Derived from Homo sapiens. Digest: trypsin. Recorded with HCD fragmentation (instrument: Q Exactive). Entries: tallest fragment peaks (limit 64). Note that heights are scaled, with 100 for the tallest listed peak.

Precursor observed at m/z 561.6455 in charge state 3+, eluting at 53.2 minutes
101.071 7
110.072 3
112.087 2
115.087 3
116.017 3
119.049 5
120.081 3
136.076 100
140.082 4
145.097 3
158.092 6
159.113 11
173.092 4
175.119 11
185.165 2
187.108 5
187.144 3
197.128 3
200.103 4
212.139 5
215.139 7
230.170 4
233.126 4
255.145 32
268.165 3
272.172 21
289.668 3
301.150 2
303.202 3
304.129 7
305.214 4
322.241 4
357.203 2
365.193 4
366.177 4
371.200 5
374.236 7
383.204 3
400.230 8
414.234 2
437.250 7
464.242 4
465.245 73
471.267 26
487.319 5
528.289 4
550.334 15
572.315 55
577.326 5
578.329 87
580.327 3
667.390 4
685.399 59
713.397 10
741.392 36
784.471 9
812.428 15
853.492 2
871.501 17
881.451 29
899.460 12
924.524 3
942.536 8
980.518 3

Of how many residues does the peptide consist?
It has 12 residues.

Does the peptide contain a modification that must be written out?
Yes, modified as follows: a TMTpro tag on the N-terminus and carbamidomethylation on C1.

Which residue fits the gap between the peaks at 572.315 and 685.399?
It works out to 113.084, which fits leucine or isoleucine (L/I) (residue mass 113.084).

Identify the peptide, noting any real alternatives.
[TMTpro]-C[Carbamidomethyl]LYASVLTAQPR (secure)

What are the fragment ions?
101.071 -> Q immonium, 112.087 -> R-NH3 immonium, 136.076 -> Y immonium, 145.097 -> int. TA-CO, 158.092 -> y1-NH3, 159.113 -> int. SV-CO, 173.092 -> int. TA, 175.119 -> y1, 187.108 -> int. SV, 187.144 -> int. LT-CO, 197.128 -> int. LT-H2O, 200.103 -> int. AQ, 215.139 -> int. LT, 255.145 -> y2-NH3, 272.172 -> y2, 301.150 -> int. TAQ, 305.214 -> cleaved tag, 383.204 -> y3-NH3, 400.230 -> y3, 414.234 -> int. LTAQ, 437.250 -> a1, 465.245 -> b1, 471.267 -> y4, 550.334 -> a2, 572.315 -> y5, 578.329 -> b2, 667.390 -> y6-H2O, 685.399 -> y6, 713.397 -> a3, 741.392 -> b3, 784.471 -> y7, 812.428 -> b4, 853.492 -> y8-H2O, 871.501 -> y8, 881.451 -> b5-H2O, 899.460 -> b5, 924.524 -> y9-H2O, 942.536 -> y9, 980.518 -> b6-H2O

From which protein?
Elongation factor 2 (EEF2, P13639), residues 728 to 739.

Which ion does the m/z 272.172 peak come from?
m/z 272.172 is assigned as y2, that is, the last 2 residues (PR), charge 1+.

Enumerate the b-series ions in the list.
b1, b2, b3, b4 and b5.